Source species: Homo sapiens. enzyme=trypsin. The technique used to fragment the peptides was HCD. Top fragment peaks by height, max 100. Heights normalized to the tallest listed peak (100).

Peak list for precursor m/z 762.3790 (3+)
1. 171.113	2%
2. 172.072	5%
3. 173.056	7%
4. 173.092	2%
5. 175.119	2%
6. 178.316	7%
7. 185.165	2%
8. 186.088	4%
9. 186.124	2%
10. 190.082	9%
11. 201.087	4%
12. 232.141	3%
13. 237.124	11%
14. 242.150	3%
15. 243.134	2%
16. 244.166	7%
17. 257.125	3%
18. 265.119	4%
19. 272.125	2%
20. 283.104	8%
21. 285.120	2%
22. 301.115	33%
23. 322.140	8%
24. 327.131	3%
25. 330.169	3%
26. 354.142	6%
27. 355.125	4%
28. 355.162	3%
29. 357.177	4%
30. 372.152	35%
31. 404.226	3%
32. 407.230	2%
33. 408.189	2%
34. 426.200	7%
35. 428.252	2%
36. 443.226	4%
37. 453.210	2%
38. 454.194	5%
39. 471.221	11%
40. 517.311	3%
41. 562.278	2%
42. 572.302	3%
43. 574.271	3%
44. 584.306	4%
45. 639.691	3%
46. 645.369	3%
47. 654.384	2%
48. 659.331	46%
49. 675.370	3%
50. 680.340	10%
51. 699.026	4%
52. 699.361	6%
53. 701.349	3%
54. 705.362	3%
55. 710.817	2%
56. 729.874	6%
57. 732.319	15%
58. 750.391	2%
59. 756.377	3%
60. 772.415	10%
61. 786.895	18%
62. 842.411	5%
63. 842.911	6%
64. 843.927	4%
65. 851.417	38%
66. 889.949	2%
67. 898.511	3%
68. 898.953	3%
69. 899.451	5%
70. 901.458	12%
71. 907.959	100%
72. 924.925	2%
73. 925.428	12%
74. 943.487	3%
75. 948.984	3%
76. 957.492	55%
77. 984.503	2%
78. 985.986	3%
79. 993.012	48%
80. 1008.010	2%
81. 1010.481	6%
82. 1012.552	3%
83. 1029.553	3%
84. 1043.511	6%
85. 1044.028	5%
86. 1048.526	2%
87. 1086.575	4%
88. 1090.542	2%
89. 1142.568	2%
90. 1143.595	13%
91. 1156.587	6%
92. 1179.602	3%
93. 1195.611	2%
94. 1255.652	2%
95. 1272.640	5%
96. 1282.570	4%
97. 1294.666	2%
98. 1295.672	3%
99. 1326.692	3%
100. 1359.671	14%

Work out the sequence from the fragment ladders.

The precursor m/z of 762.3790 at charge 3+ translates to a neutral mass of 2284.115 Da.

y ions in order from the C-terminus, measured from water plus a proton (19.018):
y1 175.119: +156.101 = R
y2 232.141: +57.022 = G
y(n) 562.278: +330.137 = a stretch of undetermined residues
y(n) 659.331: +97.053 = P
y(n) 772.415: +113.084 = L/I
y(n) 901.458: +129.043 = E
y(n) 1029.553: +128.095 = K
y(n) 1086.575: +57.022 = G
y(n) 1143.595: +57.020 = G
y(n) 1272.640: +129.045 = E
y(n) 1359.671: +87.031 = S
Final y -> MH+: 925.45 = a stretch of undetermined residues

b series (read from the N-terminus; start 1.007, a proton):
b2 173.056: +172.049 = a gap that fits D + G (order open)
b3 301.115: +128.059 = Q
b4 372.152: +71.037 = A
b5 471.221: +99.069 = V
b6 584.306: +113.085 = L/I

Between the cleavages of b 584.306 and y 1359.671, by the precursor mass: 342.15 = a stretch of undetermined residues

Together the steps give {172.049}QAVL{342.15}SEGGKELP{330.137}GR, with each open stretch written as its mass. I and L are not distinguished.

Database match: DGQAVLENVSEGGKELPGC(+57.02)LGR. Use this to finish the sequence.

- DG: calculated 172.048, observed 172.049
- ENV: calculated 342.154, observed 342.15
- GC(+57.02)L: calculated 330.136, observed 330.137
Total: 2284.112 Da calculated, 2284.115 Da from the precursor.

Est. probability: 99%
Identified fragments: 171.113 (internal-AV), 173.056 (b2), 175.119 (y1), 186.088 (internal-GQ), 186.124 (internal-GK), 232.141 (y2), 243.134 (internal-LE), 257.125 (internal-GQA), 283.104 (b3-H2O), 301.115 (b3), 330.169 (y6++), 354.142 (b4-H2O), 355.125 (b4-NH3), 357.177 (internal-LEN), 372.152 (b4), 428.252 (internal-GKEL), 443.226 (a5), 453.210 (b5-H2O), 454.194 (b5-NH3), 471.221 (b5), 562.278 (y5), 572.302 (y11++), 584.306 (b6), 659.331 (y6), 680.340 (y13++), 729.874 (y14++), 756.377 (p-H2O+++), 772.415 (y7), 786.895 (y15++), 842.411 (y16-H2O++), 842.911 (y16-NH3++), 851.417 (y16++), 898.953 (y17-H2O++), 899.451 (y17-NH3++), 901.458 (y8), 907.959 (y17++), 948.984 (y18-NH3++), 957.492 (y18++), 984.503 (y19-NH3++), 993.012 (y19++), 1029.553 (y9), 1048.526 (y20-NH3++), 1086.575 (y10), 1143.595 (y11), 1272.640 (y12), 1359.671 (y13)